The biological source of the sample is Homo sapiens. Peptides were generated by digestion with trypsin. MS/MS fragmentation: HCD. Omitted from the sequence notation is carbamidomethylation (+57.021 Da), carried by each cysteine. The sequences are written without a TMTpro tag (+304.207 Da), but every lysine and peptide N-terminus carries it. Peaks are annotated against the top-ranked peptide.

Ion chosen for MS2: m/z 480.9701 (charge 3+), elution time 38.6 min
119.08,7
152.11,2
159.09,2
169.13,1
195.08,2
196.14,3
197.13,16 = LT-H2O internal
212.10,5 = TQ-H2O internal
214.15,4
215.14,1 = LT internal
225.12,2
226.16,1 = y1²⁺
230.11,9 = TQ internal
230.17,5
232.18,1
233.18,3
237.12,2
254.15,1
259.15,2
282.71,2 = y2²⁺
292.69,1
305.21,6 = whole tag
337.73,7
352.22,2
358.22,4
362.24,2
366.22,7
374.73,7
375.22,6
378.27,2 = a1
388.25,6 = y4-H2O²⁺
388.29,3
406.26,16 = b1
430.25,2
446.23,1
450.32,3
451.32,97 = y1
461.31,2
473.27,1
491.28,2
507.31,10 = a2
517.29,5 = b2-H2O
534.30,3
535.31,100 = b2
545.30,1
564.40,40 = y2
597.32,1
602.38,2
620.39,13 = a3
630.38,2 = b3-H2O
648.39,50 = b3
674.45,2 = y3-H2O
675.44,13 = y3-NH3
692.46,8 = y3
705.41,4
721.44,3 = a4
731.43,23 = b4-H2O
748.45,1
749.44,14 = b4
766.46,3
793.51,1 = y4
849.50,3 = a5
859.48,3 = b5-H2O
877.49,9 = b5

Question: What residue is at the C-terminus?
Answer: Lysine, written K.

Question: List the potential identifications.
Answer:
- TELTQIK [0.99]